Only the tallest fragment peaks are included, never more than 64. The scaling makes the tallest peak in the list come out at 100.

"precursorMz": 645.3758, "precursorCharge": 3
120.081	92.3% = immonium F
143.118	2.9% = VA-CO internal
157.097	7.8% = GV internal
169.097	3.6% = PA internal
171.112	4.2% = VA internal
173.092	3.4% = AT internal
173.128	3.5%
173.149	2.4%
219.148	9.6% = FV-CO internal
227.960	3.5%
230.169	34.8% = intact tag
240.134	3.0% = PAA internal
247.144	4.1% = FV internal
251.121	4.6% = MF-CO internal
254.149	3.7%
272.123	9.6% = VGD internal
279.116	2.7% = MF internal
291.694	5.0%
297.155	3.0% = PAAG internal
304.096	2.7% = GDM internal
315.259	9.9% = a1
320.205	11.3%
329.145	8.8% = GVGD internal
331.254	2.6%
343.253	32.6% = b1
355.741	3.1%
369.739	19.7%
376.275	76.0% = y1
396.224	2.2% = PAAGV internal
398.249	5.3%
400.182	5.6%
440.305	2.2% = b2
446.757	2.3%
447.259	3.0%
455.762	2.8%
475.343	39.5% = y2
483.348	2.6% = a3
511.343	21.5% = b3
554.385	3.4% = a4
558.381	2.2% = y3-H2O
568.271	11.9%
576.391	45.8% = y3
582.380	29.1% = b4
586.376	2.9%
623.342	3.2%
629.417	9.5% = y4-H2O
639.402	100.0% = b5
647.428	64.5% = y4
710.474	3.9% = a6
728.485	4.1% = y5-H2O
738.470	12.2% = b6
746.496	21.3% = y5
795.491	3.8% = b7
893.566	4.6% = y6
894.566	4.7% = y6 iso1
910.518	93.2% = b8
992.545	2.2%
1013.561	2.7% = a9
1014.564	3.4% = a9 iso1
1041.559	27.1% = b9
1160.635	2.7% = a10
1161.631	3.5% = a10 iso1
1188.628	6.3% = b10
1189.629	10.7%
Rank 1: (+229.16)-LPAAGVGDMFVATVK(+229.16) - 99%
PTMs: a TMT 6/10/11-plex tag on the N-terminus and a TMT 6/10/11-plex tag on K15
Molecular formula: C83[13C]8H150N18[15N]2O23S
Precursor mass error: -2.9 ppm
Share of listed intensity explained: 89%
Bonds covered: 14 of 14
Protein's organism: Drosophila melanogaster
Residues whose order the peaks leave open: none

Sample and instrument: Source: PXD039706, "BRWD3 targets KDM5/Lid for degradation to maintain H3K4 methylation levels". Organism of origin: Drosophila melanogaster. The sample: material: embryos; time: 18-24 h after egg laying; extract: anti-HA immunoprecipitation; mixed conditions: BRWD3-HA IP and Oregon-R control IP, 3 replicates each. Proteins were digested with trypsin. Which instrument and fragmentation? Orbitrap Fusion and HCD.